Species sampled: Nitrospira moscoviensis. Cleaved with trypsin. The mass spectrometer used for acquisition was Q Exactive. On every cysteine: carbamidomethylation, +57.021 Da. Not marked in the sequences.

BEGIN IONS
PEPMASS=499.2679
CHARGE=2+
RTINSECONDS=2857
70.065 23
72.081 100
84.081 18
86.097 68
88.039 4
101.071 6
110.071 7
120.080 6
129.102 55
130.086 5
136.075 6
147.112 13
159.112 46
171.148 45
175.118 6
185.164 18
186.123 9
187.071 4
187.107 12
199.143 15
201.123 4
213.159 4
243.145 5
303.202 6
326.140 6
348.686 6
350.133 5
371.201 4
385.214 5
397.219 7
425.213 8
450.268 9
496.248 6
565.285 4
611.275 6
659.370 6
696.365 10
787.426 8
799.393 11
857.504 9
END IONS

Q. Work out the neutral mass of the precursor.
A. 996.521 Da; that is (m/z − 1.00728) times 2.

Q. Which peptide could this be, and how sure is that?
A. VVAYDFGVK
Reliability: firm

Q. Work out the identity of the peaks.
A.
72.081 immonium V
84.081 immonium K-NH3
88.039 immonium D
120.080 immonium F
129.102 y1-H2O
130.086 y1-NH3
136.075 immonium Y
147.112 y1
171.148 a2
199.143 b2
303.202 y3
350.133 int AYD
450.268 y4
799.393 y7